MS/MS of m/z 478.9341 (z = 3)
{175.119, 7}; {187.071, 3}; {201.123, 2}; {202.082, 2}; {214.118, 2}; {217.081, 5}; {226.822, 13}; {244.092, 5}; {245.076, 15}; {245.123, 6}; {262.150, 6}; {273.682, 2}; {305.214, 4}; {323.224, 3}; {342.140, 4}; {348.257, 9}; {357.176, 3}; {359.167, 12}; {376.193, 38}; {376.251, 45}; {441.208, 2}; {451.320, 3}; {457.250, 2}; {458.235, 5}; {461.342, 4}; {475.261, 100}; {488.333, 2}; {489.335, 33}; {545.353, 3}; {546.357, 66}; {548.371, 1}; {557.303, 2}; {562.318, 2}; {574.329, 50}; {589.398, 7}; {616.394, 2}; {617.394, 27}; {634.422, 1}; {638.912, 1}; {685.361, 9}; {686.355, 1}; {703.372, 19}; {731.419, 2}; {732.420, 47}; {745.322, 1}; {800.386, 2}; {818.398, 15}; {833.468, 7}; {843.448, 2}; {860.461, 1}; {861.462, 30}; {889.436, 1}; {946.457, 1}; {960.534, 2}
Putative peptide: (tmtpro)-ALGADEVVNSR
How sure: 99%
Modifications: a TMTpro tag on the N-terminus; Mass error: +0.4 ppm; Intensity explained: 93%; Cleavages seen: 10 of 10; Neutral mass: 1433.780 Da
Fragment annotation: 175.119 = y1+, 262.150 = y2+, 376.193 = y3+, 475.261 = y4+, 574.329 = y5+, 703.372 = y6+, 818.398 = y7+, 889.436 = y8+, 946.457 = y9+, 376.251 = b1+, 489.335 = b2+, 546.357 = b3+, 617.394 = b4+, 732.420 = b5+, 861.462 = b6+, 960.534 = b7+, 245.123 = y2-NH3+, 359.167 = y3-NH3+, 457.250 = y4-H2O+, 458.235 = y4-NH3+, 557.303 = y5-NH3+, 685.361 = y6-H2O+, 800.386 = y7-H2O+, 843.448 = b6-H2O+, 348.257 = a1+, 461.342 = a2+, 589.398 = a4+, 833.468 = a6+, 187.071 = internal AD, 202.082 = internal NS, 214.118 = internal VN, 217.081 = internal DE-CO, 244.092 = internal GAD, 245.076 = internal DE, 357.176 = internal LGAD, 305.214 = whole tag

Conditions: The proteins had been digested by trypsin. Run on Orbitrap Fusion Lumos.